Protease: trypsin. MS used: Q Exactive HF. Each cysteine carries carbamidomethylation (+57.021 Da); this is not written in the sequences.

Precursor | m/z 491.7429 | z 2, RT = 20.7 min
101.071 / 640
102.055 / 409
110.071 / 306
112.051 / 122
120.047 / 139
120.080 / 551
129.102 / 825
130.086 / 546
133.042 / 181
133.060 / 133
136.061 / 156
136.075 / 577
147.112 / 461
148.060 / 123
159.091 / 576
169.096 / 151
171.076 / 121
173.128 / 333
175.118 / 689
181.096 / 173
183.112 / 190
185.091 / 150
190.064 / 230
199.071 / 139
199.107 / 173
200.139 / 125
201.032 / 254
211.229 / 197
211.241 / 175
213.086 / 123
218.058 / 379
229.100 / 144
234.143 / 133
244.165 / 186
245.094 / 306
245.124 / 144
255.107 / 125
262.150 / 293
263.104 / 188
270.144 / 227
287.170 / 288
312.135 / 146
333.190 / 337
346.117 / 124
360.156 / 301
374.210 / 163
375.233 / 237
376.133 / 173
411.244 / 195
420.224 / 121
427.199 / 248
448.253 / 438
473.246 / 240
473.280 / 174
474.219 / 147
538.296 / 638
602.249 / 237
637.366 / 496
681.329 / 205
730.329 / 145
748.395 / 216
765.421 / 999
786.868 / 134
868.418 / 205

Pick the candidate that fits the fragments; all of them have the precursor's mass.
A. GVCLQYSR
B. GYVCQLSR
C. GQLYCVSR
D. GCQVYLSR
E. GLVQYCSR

Candidate D. Matched fragment ions of the b and y series: 2 for A, 3 for B, 2 for C, 8 for D and 2 for E.

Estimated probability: 0.99
Matched peaks: immonium Q = 101.071, immonium C(cam) = 133.042, immonium Y = 136.075, y_1 = 175.118, a_2 = 190.064, b_2 = 218.058, y_2-NH3 = 245.124, y_2 = 262.150, b_3 = 346.117, y_6-H2O++ = 374.210, y_3 = 375.233, y_4 = 538.296, y_5 = 637.366, y_6-NH3 = 748.395, y_6 = 765.421